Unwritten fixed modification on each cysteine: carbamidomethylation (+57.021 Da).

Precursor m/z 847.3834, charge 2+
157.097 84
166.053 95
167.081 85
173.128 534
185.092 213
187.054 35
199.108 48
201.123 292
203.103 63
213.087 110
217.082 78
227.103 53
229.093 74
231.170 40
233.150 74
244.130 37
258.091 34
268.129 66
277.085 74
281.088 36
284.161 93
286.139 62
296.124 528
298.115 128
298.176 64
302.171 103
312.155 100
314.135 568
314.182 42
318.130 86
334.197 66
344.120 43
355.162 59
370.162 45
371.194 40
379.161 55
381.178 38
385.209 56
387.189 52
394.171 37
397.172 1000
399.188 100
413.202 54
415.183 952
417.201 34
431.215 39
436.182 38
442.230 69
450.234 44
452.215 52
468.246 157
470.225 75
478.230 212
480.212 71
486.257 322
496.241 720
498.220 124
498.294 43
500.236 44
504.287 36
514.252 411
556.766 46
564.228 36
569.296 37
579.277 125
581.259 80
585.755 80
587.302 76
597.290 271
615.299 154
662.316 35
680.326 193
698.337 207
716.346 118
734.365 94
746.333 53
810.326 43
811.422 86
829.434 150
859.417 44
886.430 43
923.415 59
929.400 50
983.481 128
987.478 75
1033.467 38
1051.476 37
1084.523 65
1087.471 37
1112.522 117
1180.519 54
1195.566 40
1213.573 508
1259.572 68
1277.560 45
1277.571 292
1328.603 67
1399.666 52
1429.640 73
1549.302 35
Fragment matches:
  496.241 b5-H2O
  314.135 TDP internal
  173.128 a2
  296.124 TDP-H2O internal
  1213.573 y10-CH4SO
  514.252 b5
  486.257 a5
  201.123 b2
  1277.571 y10
  468.246 PEQL internal
  302.171 b3
  399.188 b4-H2O
  166.053 y1
  284.161 b3-H2O
  987.478 y8-CH4SO
  277.085 y2-H2O
  1429.640 y12-CH4SO
  1259.572 y10-H2O
  1328.603 y11-CH4SO
  923.415 y7
  355.162 PEQ internal
  1180.519 y9
  746.333 y6-CH4SO
  1399.666 b12
  859.417 y7-CH4SO
  810.326 y6
  371.194 EQL internal
  1033.467 y8-H2O
  1051.476 y8
  417.201 b4
Suggested sequence: SLTDPEQLRETEEM[Oxidation]
ID confidence: almost certain
Modified residues: oxidation on M14 | Formula: C68H112N18O30S | Bonds covered: 9 of 13 | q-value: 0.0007 | Protein: Endoplasmin homolog (enpl-1, Q22235) | Residues: 107-120 | Peptide ends: one end was not made by the enzyme

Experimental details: Material from Caenorhabditis elegans was analysed. Sample details: strain: syp-4::ha(ie29); gfp::cosa-1(meIs8); genotype: HA-tagged SYP-4, GFP-tagged COSA-1; material: meiotic nuclei from germline; time: young adult (48 hours after L1); medium: peptone-enriched nematode growth medium with E. coli OP50; treatment: bait: anti-HA antibody (SYP-4::HA); extract: anti-HA immunoprecipitation, in-gel digestion. Protein cleavage by chymotrypsin.